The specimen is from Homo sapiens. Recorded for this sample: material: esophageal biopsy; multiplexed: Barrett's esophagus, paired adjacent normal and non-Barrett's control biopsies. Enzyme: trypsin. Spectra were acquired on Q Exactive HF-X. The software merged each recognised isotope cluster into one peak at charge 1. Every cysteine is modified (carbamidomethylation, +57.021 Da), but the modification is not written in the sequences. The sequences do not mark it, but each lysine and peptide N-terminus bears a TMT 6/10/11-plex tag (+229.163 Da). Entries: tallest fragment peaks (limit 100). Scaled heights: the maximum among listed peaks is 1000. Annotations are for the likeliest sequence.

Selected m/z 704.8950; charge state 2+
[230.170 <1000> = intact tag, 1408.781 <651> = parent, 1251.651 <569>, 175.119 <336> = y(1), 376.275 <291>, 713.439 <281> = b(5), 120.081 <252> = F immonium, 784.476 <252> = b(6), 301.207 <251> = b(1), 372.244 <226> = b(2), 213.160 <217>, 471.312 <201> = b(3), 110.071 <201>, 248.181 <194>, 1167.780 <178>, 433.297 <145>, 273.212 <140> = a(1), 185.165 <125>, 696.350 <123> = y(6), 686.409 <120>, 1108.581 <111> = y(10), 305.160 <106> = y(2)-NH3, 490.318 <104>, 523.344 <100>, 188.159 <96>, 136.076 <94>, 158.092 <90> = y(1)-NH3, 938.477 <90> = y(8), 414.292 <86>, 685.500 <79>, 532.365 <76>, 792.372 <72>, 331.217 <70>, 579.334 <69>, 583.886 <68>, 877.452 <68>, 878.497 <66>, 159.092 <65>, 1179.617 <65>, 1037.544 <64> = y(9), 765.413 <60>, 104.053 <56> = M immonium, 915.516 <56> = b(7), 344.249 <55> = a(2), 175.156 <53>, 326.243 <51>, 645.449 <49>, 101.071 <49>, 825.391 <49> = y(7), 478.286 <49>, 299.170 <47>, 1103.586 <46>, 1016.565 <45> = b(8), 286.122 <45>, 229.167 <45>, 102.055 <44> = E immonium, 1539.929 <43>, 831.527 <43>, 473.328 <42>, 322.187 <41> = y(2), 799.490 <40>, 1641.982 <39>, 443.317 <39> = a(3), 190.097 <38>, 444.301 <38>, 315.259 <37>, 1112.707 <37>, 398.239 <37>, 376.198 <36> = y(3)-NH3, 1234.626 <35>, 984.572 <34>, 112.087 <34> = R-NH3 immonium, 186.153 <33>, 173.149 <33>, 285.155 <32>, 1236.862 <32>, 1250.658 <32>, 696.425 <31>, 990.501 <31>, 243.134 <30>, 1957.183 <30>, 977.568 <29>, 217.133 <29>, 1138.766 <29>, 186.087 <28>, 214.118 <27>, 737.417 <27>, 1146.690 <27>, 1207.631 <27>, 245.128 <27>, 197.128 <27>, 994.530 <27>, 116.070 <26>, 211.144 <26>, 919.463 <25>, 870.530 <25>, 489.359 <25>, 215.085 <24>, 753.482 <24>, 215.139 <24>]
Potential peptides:
1) AAVLEAMTAFR (prob. 99%)
PTMs: only the fixed ones; Monoisotopic mass: 1407.7747 Da; Explained intensity: 48%; Bond coverage: 10 of 10; Precursor neutral mass: 1407.775 Da; Stretches of unproven order: none